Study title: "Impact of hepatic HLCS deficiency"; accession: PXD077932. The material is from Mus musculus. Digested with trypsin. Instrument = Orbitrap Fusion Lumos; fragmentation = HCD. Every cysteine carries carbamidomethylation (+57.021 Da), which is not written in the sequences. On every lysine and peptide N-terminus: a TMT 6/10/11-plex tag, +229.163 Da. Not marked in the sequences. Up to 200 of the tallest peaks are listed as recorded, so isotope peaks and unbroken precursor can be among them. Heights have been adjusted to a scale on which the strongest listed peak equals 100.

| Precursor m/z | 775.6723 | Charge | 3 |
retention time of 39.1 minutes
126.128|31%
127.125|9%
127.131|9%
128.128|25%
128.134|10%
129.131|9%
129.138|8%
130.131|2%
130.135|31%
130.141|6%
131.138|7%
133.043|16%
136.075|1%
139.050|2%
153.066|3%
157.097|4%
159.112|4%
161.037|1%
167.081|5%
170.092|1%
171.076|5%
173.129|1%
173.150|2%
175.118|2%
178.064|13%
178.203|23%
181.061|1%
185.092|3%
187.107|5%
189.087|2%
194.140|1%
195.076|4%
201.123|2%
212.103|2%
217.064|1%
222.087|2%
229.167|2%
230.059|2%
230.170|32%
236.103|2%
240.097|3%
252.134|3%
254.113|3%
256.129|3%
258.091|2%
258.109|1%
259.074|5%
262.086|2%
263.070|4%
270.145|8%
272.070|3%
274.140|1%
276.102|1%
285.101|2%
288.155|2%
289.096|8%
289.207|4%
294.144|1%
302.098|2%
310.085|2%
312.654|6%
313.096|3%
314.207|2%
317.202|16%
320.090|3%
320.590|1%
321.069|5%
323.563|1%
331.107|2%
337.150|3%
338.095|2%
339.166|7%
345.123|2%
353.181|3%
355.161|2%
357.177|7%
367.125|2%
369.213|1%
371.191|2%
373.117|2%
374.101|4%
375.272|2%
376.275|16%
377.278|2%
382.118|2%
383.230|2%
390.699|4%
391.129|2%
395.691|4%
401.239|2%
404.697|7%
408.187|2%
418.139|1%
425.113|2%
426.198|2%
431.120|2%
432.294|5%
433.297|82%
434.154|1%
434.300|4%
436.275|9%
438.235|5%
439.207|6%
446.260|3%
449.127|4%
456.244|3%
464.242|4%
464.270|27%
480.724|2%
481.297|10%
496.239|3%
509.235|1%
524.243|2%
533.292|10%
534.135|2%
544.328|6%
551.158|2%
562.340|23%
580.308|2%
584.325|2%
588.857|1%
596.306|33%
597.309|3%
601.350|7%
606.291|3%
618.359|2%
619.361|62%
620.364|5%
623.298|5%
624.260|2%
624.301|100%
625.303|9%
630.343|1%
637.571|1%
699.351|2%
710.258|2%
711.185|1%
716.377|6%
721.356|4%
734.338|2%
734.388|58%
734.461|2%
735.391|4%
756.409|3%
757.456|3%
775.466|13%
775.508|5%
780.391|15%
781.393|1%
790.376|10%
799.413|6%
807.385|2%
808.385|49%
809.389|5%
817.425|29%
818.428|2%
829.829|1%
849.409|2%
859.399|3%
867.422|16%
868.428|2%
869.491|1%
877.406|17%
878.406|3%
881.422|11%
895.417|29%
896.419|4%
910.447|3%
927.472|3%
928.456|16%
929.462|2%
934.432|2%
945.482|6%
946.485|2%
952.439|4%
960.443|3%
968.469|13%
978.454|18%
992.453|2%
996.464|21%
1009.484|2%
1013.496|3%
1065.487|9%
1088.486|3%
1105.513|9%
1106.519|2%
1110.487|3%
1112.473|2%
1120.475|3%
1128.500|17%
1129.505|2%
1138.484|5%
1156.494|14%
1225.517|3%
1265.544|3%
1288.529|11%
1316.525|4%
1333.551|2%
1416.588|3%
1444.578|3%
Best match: SFCPSSTCCQM[Oxidation]N[Deamidated]GEGK
How sure: 0.99
Also possible: n/a
Modified residues: oxidation on M11 and deamidation on N12 | Bonds covered: 15 of 15 | Taxon: Mus musculus | Neutral mass: 2323.995 Da | Stretches of unproven order: none
Ions assigned: 624.301: b3; 433.297: y2; 619.361: y4; 734.388: y5; 808.385: b5; 596.306: a3; 230.170: intact tag; 126.128: reporter ion; 130.135: reporter ion; 817.425: y6-64; 895.417: b6; 464.270: b2; 128.128: reporter ion; 562.340: y3; 996.464: b7; 978.454: b7-18; 877.406: b6-18; 1128.500: a8; 133.043: immonium C(cam); 317.202: b1; 376.275: y1; 867.422: a6; 780.391: a5; 1156.494: b8; 968.469: a7; 1288.529: a9; 881.422: y6; 128.134: reporter ion; 790.376: b5-18; 127.125: reporter ion; 127.131: reporter ion; 625.303: b3 13C; 436.275: a2; 129.131: reporter ion; 1105.513: y8-64; 129.138: reporter ion; 289.096: internal CQ; 131.138: reporter ion; 601.350: y4-18; 544.328: y3-18; 945.482: y7-64; 130.141: reporter ion; 716.377: y5-18; 809.389: b5 13C; 171.076: internal ST-18; 620.364: y4 13C; 167.081: internal PS-18; 321.069: internal CC; 1138.484: b8-18; 735.391: y5 13C; 157.097: internal PS-28; 289.207: a1; 721.356: b4; 1316.525: b9; 434.300: y2 13C; 449.127: internal CCQ; 263.070: internal M[Oxidation]N[Deamidated]; 896.419: b6 13C; 1265.544: y9-64; 446.260: b2-18; 597.309: a3 13C; 185.092: internal PS; 496.239: y7-18^2; 606.291: b3-18; 1416.588: a10; 1444.578: b10; 878.406: b6-18 13C; 320.090: internal M[Oxidation]N[Deamidated]G; 1129.505: a8 13C; 262.086: internal TC; 868.428: a6 13C; 1106.519: y8-64 13C; 391.129: internal QM[Oxidation]N[Deamidated]; 818.428: y6-64 13C; 992.453: y7-17; 551.158: internal CQM[Oxidation]N[Deamidated]; 1009.484: y7; 946.485: y7-64 13C; 130.131: reporter ion; 189.087: internal ST; 377.278: y1 13C; 345.123: internal CPS; 258.091: internal CP; 302.098: internal N[Deamidated]GE; 276.102: internal QM[Oxidation]; 781.393: a5 13C